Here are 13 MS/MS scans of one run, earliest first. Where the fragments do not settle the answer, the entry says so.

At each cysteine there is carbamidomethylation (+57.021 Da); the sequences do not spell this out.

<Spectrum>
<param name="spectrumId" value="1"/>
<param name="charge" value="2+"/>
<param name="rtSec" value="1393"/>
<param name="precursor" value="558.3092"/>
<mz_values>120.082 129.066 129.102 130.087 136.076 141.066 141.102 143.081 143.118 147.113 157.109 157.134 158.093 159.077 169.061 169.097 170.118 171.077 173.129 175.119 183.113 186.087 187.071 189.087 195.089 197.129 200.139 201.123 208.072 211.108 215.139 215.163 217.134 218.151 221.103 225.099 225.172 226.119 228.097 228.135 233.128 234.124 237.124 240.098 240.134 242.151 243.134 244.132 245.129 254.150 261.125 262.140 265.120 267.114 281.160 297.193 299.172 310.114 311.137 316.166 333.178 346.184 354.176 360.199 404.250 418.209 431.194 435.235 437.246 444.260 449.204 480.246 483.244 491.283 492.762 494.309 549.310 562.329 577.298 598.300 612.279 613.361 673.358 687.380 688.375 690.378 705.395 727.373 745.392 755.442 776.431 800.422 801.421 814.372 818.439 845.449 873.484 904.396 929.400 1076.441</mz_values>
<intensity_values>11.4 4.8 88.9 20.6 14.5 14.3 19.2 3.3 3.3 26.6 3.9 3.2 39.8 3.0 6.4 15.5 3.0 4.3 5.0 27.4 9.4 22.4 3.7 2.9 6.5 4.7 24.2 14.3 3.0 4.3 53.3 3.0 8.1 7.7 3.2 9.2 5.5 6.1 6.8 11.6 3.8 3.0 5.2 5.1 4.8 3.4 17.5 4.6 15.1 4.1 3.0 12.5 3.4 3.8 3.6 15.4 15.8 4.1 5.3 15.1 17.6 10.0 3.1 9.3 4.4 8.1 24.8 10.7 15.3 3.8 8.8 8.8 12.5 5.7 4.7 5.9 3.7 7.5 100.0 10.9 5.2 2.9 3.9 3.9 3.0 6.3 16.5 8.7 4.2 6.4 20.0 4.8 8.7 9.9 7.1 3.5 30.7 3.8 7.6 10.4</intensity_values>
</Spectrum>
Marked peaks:
imm F: 120.08
y1-H2O: 129.10
y1-NH3: 130.09
y1: 147.11
a2: 215.14
b2: 243.13
y2-H2O: 244.13
y2: 262.14
internal PAK: 297.19
internal PFA: 316.17
y3: 333.18
internal PFAD: 431.19
y8²⁺: 437.25
internal AKPF: 444.26
y4: 480.25
y9-H2O²⁺: 492.76
y5: 577.30
y6-H2O: 687.38
y6-NH3: 688.38
y6: 705.40
y7: 776.43
y8: 873.48
Proposed peptide: IEPAKPFADK
Est. probability: 99%
Formula: C52H82N12O15; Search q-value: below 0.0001; Taxon: Proteus mirabilis
Probably mixed in: NAIQQASSVAK [z=2] - b2 186.09, y2 218.15, b3 299.17, y4 404.25, y5 491.28, y7 690.38, y8 818.44

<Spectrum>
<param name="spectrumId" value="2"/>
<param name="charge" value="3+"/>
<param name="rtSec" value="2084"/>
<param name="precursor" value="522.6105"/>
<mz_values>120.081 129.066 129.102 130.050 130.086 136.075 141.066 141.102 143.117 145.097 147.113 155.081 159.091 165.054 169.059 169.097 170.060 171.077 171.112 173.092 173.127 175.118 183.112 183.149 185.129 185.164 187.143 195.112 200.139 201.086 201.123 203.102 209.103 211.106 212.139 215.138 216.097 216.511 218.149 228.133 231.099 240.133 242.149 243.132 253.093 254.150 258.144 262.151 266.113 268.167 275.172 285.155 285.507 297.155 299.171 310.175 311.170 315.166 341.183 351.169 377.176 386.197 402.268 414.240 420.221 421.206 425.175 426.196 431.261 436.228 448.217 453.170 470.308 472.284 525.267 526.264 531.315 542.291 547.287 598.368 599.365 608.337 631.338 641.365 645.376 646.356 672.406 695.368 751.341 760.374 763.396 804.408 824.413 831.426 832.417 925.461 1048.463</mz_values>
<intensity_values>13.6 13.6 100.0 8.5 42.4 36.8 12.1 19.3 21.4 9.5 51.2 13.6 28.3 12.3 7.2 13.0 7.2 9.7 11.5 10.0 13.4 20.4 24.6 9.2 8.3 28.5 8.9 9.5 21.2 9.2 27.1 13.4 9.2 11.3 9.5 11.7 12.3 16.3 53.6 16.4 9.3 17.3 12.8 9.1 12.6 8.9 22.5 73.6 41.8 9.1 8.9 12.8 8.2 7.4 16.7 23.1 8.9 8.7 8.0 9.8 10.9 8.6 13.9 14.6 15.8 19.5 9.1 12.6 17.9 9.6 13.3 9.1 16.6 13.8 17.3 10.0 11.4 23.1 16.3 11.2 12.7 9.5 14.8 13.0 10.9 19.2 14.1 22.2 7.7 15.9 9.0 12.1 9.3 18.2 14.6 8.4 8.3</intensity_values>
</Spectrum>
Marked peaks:
y1-H2O: 129.10
y1-NH3: 130.09
imm Y: 136.08
y1: 147.11
y3-NH3²⁺: 211.11
b2-H2O: 240.13
b2: 258.14
internal GVQ: 285.16
b3-H2O: 297.16
internal GLQ: 299.17
y2: 310.18
b3: 315.17
y3-H2O: 420.22
y3-NH3: 421.21
b8²⁺: 436.23
b5-NH3: 525.27
b5: 542.29
y5: 608.34
b6: 641.37
y6: 695.37
y7: 824.41
y8: 925.46
Proposed peptide: KEGVQVTESGLQYK
Est. probability: 99%
Formula: C68H112N18O24; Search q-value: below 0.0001; Taxon: Proteus mirabilis

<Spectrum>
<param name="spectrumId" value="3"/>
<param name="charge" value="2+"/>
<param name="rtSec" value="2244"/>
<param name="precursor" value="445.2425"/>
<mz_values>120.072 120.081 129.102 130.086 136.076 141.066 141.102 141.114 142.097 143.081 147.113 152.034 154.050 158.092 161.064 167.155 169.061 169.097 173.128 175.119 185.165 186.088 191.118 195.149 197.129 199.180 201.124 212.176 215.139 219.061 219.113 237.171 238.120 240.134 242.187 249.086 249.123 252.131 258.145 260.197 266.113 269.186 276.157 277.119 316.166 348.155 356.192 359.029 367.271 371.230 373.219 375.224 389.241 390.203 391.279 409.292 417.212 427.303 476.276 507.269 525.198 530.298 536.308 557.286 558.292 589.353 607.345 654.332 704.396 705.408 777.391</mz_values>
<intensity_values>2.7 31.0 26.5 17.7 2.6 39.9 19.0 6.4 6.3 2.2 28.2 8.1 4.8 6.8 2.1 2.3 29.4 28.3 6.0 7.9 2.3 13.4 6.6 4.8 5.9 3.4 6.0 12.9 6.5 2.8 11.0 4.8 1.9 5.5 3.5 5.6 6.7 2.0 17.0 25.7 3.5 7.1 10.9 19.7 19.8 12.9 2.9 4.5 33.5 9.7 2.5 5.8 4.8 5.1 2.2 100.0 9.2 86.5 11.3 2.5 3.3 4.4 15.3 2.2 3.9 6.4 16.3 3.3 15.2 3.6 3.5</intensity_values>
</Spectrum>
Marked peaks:
imm F: 120.08
y1-H2O: 129.10
y1-NH3: 130.09
y1: 147.11
a2: 158.09
b2-NH3: 169.06
b2: 186.09
y2-H2O: 242.19
y2: 260.20
b3-NH3: 266.11
internal PAF: 316.17
internal AFE: 348.16
y3-H2O: 371.23
y3: 389.24
internal FEI: 390.20
y4: 536.31
internal PAFEI: 558.29
y5: 607.35
y6: 704.40
Proposed peptide: ANPAFEIK
Est. probability: 99%
Formula: C41H64N10O12; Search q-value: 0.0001; Taxon: Proteus mirabilis

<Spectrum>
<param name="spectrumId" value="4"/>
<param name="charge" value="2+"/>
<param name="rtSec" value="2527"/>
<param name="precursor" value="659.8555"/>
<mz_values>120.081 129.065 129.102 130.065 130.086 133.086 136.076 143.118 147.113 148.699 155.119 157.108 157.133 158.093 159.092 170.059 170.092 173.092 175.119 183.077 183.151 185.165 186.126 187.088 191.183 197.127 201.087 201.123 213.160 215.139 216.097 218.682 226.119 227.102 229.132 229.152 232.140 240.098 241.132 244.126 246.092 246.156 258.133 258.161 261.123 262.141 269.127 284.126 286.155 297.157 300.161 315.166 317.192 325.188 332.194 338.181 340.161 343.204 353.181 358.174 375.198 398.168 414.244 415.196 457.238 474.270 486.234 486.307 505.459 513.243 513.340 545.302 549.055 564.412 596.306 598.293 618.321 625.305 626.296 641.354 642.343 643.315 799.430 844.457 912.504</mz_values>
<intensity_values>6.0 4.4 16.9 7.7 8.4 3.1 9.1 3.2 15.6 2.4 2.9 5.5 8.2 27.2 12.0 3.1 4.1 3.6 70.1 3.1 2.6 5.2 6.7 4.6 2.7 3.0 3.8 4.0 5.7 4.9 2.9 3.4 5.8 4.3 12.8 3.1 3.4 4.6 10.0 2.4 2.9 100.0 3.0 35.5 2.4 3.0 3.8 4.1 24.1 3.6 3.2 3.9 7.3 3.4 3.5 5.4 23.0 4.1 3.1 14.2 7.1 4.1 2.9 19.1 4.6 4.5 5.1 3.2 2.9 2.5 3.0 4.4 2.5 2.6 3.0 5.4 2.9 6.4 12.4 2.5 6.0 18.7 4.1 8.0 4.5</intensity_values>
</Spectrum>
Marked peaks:
y1-H2O: 157.11
y1-NH3: 158.09
y1: 175.12
b2-H2O: 226.12
b2-NH3: 227.10
y2-NH3: 229.13
b2: 244.13
y2: 246.16
b3-H2O: 325.19
b3: 343.20
b6-NH3²⁺: 358.17
y7-CH4SO: 799.43
Proposed peptide: KDVLM[Oxidation]EEIVAR
Est. probability: 90%
Formula: C56H99N15O19S; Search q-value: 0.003; Taxon: Proteus mirabilis

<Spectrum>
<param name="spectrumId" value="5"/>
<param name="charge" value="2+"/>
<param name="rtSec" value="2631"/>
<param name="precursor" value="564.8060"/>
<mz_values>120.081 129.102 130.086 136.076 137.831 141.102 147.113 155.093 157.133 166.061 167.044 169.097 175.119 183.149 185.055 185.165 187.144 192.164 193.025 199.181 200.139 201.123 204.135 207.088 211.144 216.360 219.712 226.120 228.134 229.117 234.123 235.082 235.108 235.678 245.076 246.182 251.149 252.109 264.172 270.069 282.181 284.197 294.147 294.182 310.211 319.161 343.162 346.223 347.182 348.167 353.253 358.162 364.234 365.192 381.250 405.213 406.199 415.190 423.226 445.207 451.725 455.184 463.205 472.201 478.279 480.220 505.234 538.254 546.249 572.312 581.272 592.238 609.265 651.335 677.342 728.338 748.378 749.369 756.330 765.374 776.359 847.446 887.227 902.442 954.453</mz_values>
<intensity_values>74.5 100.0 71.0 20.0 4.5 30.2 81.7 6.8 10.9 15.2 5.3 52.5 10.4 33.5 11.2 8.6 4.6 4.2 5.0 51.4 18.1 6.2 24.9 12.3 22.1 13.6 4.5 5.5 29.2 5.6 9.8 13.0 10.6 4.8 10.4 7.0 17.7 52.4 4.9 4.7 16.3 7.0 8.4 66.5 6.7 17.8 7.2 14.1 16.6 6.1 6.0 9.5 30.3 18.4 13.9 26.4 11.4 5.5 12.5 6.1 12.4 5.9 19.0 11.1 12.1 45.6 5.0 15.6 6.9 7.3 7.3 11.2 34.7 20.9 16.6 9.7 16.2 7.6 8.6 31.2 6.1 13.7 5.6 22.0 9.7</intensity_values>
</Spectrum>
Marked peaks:
imm F: 120.08
y1-H2O: 129.10
y1-NH3: 130.09
y1: 147.11
a2: 199.18
y2: 294.18
internal NLD: 343.16
b3-H2O: 346.22
internal LDE: 358.16
b3: 364.23
internal IHN: 365.19
y3-H2O: 405.21
y3-NH3: 406.20
y3: 423.23
y7²⁺: 451.73
b4: 478.28
internal HNLD: 480.22
internal LDEF: 505.23
y4: 538.25
y5: 651.34
y6: 765.37
y7: 902.44
Proposed peptide: LIHNLDEFK
Est. probability: 99%
Formula: C52H81N13O15; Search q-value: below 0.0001; Taxon: Proteus mirabilis

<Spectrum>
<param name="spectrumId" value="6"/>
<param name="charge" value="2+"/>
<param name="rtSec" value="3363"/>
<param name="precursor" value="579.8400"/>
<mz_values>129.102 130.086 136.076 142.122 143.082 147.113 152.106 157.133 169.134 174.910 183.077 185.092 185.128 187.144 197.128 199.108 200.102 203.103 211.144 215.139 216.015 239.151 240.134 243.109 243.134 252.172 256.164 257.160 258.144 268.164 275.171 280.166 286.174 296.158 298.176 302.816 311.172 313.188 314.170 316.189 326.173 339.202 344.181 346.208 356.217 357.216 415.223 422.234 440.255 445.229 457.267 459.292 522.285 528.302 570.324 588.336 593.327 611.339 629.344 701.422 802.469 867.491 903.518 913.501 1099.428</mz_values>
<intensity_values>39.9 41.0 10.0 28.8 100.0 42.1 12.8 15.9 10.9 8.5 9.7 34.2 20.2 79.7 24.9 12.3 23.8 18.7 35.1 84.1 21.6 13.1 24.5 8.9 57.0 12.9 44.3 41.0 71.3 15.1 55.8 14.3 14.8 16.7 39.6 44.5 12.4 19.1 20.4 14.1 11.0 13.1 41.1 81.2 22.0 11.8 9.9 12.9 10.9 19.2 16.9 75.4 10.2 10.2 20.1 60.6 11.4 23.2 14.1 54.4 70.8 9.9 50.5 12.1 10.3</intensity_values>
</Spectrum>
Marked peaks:
y1-H2O: 129.10
y1-NH3: 130.09
b2: 143.08
y1: 147.11
internal AL-CO: 157.13
internal TT-H2O: 185.09
internal AL: 185.13
internal LT-CO: 187.14
internal LT-H2O: 197.13
internal AQ: 200.10
internal TT: 203.10
internal LT: 215.14
internal IE: 243.13
b3: 256.16
y2-H2O: 257.16
y2-NH3: 258.14
internal ALT-H2O: 268.16
y2: 275.17
internal ALT: 286.17
internal LTT-H2O: 298.18
internal LAQ: 313.19
internal ELA: 314.17
internal LTT: 316.19
internal TIE-H2O: 326.17
b4-H2O: 339.20
internal TIE: 344.18
y3: 346.21
internal IEL: 356.22
b4: 357.22
b5-H2O: 440.26
internal TTIE: 445.23
internal TIEL: 457.27
y4: 459.29
y5-H2O: 570.32
y5: 588.34
y6: 701.42
y7: 802.47
y8: 903.52
Proposed peptide: AALTTIELAQK
Est. probability: 99%
Formula: C51H91N13O17; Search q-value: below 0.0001; Taxon: Proteus mirabilis

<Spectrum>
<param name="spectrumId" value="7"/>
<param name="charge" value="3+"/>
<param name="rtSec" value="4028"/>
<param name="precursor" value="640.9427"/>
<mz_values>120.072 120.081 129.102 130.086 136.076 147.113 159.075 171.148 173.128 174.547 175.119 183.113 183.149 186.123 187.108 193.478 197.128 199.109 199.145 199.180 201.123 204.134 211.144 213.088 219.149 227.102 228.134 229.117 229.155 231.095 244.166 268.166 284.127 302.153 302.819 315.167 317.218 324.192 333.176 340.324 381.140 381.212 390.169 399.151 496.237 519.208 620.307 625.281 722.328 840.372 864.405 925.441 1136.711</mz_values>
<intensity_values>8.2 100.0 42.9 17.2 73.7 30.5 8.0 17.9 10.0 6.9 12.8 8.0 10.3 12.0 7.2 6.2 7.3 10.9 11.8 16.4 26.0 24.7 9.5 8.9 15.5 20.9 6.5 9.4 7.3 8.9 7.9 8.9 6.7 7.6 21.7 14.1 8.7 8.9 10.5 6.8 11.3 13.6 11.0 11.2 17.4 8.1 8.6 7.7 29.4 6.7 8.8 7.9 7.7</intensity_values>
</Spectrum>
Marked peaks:
imm F: 120.08
y1-H2O: 129.10
y1-NH3: 130.09
imm Y: 136.08
y1: 147.11
internal TG: 159.08
y2-H2O: 186.12
y2-NH3: 187.11
internal PE-CO: 199.11
y2: 204.13
internal PE: 227.10
a2: 231.10
y3-H2O: 315.17
y3: 333.18
b4-H2O: 399.15
y4: 496.24
internal PEYE: 519.21
y5: 625.28
y6: 722.33
Proposed peptide: EETGASAFENYPEYEGK
Est. probability: 90%
Formula: C84H117N19O33; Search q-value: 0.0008; Taxon: Proteus mirabilis

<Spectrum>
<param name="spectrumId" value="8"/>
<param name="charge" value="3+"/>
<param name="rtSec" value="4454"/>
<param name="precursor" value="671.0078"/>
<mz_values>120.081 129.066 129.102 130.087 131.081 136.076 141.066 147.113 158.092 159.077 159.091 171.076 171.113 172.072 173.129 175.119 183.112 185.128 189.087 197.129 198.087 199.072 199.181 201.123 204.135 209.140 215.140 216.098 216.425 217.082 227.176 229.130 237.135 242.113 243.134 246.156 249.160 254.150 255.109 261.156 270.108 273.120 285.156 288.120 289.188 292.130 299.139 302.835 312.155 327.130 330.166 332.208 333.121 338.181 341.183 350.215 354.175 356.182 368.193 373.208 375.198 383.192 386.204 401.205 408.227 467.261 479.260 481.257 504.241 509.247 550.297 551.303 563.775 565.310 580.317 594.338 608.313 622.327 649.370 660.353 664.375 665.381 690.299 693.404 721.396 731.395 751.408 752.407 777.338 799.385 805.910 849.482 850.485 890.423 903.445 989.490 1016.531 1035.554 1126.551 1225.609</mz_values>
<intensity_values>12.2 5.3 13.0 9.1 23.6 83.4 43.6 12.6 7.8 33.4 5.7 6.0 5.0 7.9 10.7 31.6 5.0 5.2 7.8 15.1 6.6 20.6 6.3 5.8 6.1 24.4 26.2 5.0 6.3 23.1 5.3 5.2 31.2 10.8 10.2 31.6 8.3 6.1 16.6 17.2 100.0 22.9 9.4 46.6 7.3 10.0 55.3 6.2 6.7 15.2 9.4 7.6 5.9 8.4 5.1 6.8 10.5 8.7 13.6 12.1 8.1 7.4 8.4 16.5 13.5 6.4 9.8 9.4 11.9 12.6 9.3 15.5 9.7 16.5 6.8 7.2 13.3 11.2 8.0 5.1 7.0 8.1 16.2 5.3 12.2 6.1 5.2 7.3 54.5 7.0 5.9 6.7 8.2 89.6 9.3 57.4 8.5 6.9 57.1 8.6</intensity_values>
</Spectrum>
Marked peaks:
a2: 131.08
b2-H2O: 141.07
y1-NH3: 158.09
b2: 159.08
internal LG: 171.11
internal GN: 172.07
internal TV-CO: 173.13
y1: 175.12
internal TV-H2O: 183.11
internal SE-CO: 189.09
internal NT-H2O: 198.09
internal SE-H2O: 199.07
internal IL-CO: 199.18
internal TV: 201.12
internal VH-CO: 209.14
internal EI-CO: 215.14
internal NT: 216.10
internal SE: 217.08
internal IL: 227.18
y2-NH3: 229.13
internal VH: 237.14
internal EI: 243.13
y2: 246.16
internal GNT-H2O: 255.11
b3-H2O: 270.11
internal GNT: 273.12
internal LGN: 285.16
b3: 288.12
internal SEI-H2O: 312.16
internal SEI: 330.17
internal TVH: 338.18
a4: 373.21
y3: 375.20
b4-H2O: 383.19
internal LGNT: 386.20
b4: 401.21
y4: 504.24
y10²⁺: 563.78
y6: 690.30
y7: 777.34
y15²⁺: 805.91
y8: 890.42
y9: 989.49
y10: 1126.55
y11: 1225.61
Proposed peptide: ASEILGNTVHVISGEEEAR
Est. probability: 99%
Formula: C84H139N25O32; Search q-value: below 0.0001; Taxon: Proteus mirabilis

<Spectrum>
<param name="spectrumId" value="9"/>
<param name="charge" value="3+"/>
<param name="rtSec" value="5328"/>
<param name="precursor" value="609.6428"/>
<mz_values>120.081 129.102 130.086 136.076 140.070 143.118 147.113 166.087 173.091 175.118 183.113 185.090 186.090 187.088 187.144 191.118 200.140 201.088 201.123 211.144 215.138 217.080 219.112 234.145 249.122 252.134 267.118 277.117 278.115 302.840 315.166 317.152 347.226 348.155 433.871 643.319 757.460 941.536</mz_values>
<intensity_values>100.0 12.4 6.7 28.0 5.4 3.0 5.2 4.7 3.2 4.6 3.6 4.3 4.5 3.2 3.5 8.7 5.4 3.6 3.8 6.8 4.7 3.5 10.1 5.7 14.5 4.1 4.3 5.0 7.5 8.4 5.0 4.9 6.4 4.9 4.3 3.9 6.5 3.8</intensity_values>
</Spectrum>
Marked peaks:
y1-H2O: 129.10
y1-NH3: 130.09
y1: 147.11
b2-H2O: 183.11
b2: 201.12
y2: 234.15
b3: 315.17
Proposed peptide: ISNPEAITSPTSSPNPSK
Est. probability: 60%
Other contenders: none of these, probability 40%

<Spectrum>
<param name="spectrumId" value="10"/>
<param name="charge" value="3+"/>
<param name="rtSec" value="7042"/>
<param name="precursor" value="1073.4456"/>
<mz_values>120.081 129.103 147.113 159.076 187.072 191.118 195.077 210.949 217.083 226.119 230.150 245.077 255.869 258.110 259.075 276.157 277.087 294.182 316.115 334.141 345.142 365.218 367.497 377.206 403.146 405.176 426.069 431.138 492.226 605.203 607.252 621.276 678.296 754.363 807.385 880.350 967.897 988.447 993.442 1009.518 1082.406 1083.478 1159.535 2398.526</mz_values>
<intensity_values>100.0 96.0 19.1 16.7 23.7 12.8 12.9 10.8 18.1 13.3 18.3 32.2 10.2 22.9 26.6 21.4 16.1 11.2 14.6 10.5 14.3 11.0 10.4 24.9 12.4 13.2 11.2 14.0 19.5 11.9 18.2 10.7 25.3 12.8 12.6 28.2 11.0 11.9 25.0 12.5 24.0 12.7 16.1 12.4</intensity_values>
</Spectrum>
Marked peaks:
imm F: 120.08
internal SA: 159.08
internal GE: 187.07
internal ES: 217.08
internal TK: 230.15
internal AGE: 258.11
b2-H2O: 259.08
y2: 276.16
b2: 277.09
internal GEE: 316.12
internal GEF: 334.14
internal SAAD: 345.14
y3: 377.21
internal GEES: 403.15
internal AGEF: 405.18
y4: 492.23
y5: 607.25
b11-H2O²⁺: 621.28
y6: 678.30
b6: 754.36
b7-H2O: 807.39
y8: 880.35
b9-H2O: 993.44
y10: 1082.41
Proposed peptide: EM[Oxidation]LLNHAGEFTSAADFAGEESDSDADDTKE
Est. probability: 90%
Formula: C132H196N34O58S; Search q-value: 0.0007; Taxon: Proteus mirabilis

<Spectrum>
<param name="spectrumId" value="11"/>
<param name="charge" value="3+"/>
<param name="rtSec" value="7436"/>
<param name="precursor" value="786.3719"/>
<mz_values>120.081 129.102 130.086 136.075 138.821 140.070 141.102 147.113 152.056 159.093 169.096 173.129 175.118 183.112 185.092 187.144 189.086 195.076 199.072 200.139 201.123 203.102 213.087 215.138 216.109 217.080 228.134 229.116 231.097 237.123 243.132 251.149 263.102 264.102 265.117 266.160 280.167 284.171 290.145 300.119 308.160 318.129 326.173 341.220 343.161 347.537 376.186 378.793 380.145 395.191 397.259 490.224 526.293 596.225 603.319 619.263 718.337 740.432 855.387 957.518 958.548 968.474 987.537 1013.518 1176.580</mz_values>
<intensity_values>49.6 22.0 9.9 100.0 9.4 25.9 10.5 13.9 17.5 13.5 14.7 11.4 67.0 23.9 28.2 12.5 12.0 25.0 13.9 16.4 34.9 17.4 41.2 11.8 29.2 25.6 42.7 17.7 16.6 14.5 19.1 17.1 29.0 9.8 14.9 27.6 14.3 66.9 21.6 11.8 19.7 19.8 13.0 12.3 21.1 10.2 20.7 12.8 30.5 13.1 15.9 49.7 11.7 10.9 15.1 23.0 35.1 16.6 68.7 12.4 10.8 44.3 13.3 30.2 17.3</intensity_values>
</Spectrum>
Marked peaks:
y1-H2O: 129.10
y1-NH3: 130.09
imm Y: 136.08
y1: 147.11
a2: 203.10
b2-H2O: 213.09
b2: 231.10
y2-H2O: 266.16
y2: 284.17
internal SET-H2O: 300.12
internal SET: 318.13
b3-H2O: 326.17
internal TYD: 380.15
y3: 397.26
y4: 526.29
y6: 740.43
y9: 1013.52
y10: 1176.58
Proposed peptide: ETLSETYDLEYGTDTLEIHK
Est. probability: 90%
Formula: C103H157N23O40; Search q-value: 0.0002; Taxon: Proteus mirabilis
Probably mixed in: FDLNIIHVEAEDR [z=2] - y1 175.12, b2 263.10, y2 290.15, b3 376.19, b4 490.22, y5 619.26, y6 718.34, y8 968.47

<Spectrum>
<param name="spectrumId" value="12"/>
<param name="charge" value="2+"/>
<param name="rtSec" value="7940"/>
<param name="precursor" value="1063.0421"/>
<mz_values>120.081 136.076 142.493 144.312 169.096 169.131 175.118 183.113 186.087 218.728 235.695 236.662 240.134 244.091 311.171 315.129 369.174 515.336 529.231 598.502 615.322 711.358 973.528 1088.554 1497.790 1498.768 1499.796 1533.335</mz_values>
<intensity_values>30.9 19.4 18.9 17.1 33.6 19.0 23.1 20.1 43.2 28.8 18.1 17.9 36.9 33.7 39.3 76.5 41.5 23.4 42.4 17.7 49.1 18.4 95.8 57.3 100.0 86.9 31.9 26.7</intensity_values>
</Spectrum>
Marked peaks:
internal PA: 169.10
y1: 175.12
b2: 186.09
internal PAA: 240.13
internal NE: 244.09
internal PAAA: 311.17
b3: 315.13
y4: 515.34
b5: 529.23
y8: 973.53
y9: 1088.55
y14: 1497.79
Proposed peptide: ANEVDVPAAAVDSEIEVLQR
Est. probability: 90%
Formula: C90H149N25O34; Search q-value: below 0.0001; Taxon: Proteus mirabilis

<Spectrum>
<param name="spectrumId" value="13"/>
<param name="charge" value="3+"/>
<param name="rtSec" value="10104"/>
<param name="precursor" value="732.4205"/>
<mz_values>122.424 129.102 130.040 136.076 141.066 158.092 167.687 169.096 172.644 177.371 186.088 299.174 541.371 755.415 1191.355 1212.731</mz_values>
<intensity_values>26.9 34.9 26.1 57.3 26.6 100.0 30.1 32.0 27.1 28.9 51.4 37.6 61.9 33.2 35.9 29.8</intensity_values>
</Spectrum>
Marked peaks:
y1-H2O: 129.10
a2: 158.09
internal PA: 169.10
b2: 186.09
b3: 299.17
y5: 541.37
y11: 1212.73
Proposed peptide: NAITDVNAAIALMLDKPAIIK
Est. probability: 60%
Other contenders: none of these, probability 40%

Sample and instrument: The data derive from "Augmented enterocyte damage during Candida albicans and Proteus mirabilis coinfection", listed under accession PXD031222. The study's record names Candida albicans and Proteus mirabilis HI4320. Pellets were bead-beaten in SDS lysis buffer; supernatants were concentrated on C4 SPE. Proteins were reduced, alkylated, acetone-precipitated and digested with trypsin/LysC. Nano-LC on a 50 cm C18 column, positive ESI, Q Exactive HF data-dependent Top15 HCD, label-free. The sample: strain: HI4320; medium: KBM cell culture medium; treatment: none (unconditioned medium); time: 5 h. Protease for the digest: trypsin. The mass spectrometer used for acquisition was Q Exactive HF.